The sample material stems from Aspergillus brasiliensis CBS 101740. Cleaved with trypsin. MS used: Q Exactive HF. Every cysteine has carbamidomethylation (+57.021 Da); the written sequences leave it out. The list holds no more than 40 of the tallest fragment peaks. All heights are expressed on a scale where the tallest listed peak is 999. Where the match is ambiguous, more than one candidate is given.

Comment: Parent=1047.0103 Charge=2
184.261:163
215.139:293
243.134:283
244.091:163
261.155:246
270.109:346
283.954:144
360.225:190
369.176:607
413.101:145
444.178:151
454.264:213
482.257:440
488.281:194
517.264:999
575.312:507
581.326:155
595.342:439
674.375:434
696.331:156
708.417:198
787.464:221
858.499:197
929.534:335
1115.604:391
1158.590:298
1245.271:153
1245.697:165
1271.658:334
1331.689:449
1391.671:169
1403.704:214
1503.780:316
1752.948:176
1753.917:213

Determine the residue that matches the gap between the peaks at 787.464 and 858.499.
The interval measures 71.035 and matches alanine (A), residue mass 71.037.

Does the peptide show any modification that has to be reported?
No modification to report.

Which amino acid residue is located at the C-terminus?
Lysine (K).

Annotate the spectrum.
261.155: y3 +GGK
360.225: y4 +V
488.281: y6 +GA
575.312: y7 +S
674.375: y8 +V
787.464: y9 +I
858.499: y10 +A
929.534: y11 +A
1331.689: y14 +SEW
1503.780: y16 +TA
244.091: b3-H2O

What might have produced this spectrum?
{"SSSEAGATASEWAAIVSGAVGGK": "secure, 99%"}

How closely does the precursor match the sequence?
Since the calculated m/z is 1047.0109, the error works out to -0.6 ppm.